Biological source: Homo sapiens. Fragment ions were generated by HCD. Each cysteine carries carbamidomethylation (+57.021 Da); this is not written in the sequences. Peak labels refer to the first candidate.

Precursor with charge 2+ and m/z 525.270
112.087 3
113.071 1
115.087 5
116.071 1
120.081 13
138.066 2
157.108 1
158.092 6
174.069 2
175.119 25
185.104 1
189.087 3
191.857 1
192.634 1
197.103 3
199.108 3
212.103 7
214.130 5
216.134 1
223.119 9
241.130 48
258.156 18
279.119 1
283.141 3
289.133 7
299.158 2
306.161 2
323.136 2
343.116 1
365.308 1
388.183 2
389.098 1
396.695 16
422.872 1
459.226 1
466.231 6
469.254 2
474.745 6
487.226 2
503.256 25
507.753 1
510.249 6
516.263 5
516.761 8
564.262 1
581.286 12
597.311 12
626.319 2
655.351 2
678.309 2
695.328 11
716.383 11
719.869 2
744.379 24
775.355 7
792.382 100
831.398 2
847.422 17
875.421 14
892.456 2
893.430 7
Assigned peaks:
m/z 175.119: y1
m/z 306.161: y2
m/z 510.249: y4
m/z 581.286: y5
m/z 695.328: y6
m/z 792.382: y7
m/z 396.695: y7++
m/z 474.745: y8++
m/z 258.156: b2
m/z 469.254: b4
m/z 597.311: b6
m/z 299.158: b6++
m/z 744.379: b7
m/z 875.421: b8
m/z 157.108: y1-H2O
m/z 158.092: y1-NH3
m/z 289.133: y2-NH3
m/z 564.262: y5-NH3
m/z 678.309: y6-NH3
m/z 775.355: y7-NH3
m/z 388.183: y7-NH3++
m/z 466.231: y8-NH3++
m/z 241.130: b2-NH3
m/z 716.383: a7
m/z 847.422: a8
m/z 516.263: p-H2O++
m/z 516.761: p-NH3++
m/z 212.103: PN internal
m/z 279.119: FM internal
m/z 283.141: PNA internal
m/z 112.087: R-NH3 immonium
m/z 120.081: F immonium
Shortlist:
* TRPNAGFMR [0.99]
Mods: none; Matched intensity: 82%; Bonds covered: 8 of 8; Species: Homo sapiens